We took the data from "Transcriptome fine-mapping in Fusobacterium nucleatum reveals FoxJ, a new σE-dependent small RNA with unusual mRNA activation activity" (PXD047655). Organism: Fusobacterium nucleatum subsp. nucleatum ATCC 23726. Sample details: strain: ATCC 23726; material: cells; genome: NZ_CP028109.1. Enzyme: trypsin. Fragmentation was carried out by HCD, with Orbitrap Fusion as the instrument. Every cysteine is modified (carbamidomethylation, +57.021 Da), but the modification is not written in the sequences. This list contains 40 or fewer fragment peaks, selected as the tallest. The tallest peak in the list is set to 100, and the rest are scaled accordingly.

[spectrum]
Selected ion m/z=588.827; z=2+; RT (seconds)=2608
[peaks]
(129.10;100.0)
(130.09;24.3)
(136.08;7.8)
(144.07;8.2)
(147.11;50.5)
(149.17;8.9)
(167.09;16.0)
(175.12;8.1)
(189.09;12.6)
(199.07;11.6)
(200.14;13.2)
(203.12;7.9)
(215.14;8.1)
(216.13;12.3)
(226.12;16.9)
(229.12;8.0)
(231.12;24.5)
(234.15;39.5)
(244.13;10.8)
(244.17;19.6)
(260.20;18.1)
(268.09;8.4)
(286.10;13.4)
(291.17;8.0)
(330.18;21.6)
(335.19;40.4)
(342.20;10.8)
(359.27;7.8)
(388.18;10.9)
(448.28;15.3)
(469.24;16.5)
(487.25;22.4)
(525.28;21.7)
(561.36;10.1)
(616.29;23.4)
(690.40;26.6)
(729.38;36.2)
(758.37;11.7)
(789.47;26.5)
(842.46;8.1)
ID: SGDKVEIITSK (confidence 0.99)
Protein match: RelA/SpoT family protein (relA, D5RBD6)
Annotated peaks:
y1-H2O: 129.10
y1-NH3: 130.09
y1: 147.11
int. TS: 189.09
int. IT: 215.14
y2-H2O: 216.13
int. VE: 229.12
y2: 234.15
b5²⁺: 244.13
y3: 335.19
int. VEI: 342.20
b4: 388.18
y4: 448.28
b5-H2O: 469.24
b5: 487.25
y5: 561.36
b6: 616.29
y6: 690.40
b7: 729.38
y7: 789.47
b8: 842.46